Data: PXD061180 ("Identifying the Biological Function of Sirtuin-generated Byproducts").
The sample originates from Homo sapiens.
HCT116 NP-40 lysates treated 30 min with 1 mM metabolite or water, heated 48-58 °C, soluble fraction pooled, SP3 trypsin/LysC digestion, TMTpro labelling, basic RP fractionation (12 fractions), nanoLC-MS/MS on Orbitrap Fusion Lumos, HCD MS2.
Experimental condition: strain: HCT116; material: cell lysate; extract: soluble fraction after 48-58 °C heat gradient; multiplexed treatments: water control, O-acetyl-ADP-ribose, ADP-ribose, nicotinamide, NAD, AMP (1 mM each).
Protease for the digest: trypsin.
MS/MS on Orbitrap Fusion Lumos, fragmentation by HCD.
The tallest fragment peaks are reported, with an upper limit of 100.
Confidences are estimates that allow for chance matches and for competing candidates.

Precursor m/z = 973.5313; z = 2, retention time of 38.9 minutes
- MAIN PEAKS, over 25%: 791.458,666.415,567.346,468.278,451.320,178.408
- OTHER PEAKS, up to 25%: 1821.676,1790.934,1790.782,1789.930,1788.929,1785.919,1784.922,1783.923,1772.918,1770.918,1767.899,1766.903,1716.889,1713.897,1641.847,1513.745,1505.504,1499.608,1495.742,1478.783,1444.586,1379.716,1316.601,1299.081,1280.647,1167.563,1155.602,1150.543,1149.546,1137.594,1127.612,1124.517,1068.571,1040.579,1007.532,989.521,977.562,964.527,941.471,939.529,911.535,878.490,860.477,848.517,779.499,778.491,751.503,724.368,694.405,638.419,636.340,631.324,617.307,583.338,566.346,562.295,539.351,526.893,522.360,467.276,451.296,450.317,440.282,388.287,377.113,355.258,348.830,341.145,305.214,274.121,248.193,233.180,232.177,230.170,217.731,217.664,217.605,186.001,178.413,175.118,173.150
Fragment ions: y_1 +K[TMTpro] = 451.320 | y_2 +D = 566.346 | y_3 +Q = 694.405 | y_4 +P = 791.458 | y_5 +S = 878.490 | y_6 +E = 1007.532 | y_7 +C[Carbamidomethyl] = 1167.563 | y_8 +L = 1280.647 | y_9 +V = 1379.716 | y_10 +V = 1478.783 | b_1 +[TMTpro]-Y = 468.278 | b_2 +V = 567.346 | b_3 +V = 666.415 | b_4 +L = 779.499 | b_5 +C[Carbamidomethyl] = 939.529 | b_6 +E = 1068.571 | b_7 +S = 1155.602 | b_10 +PQD = 1495.742 | y_5-H2O = 860.477 | y_6-H2O = 989.521 | y_7-H2O = 1149.546 | y_7-NH3 = 1150.543 | b_7-H2O = 1137.594 | a_1 = 440.282 | a_2 = 539.351 | a_3 = 638.419 | a_4 = 751.503 | a_5 = 911.535 | a_6 = 1040.579 | a_7 = 1127.612 | prec-H2O 2+ = 964.527 | internal-LC[Carbamidomethyl] = 274.121 | internal-PQD = 341.145 | internal-C[Carbamidomethyl]ES = 377.113 | cleaved tag = 305.214
Interpretation: [TMTpro]-YVVLC[Carbamidomethyl]ESPQDK[TMTpro]
Reliability: 0.99
Could also be: -
PTMs: a TMTpro tag on the N-terminus, carbamidomethylation on C5 and a TMTpro tag on K11 | Calculated mass: 1945.0476 Da | Precursor error: +0.2 ppm | Intensity explained: 64% | Observed mass: 1945.048 Da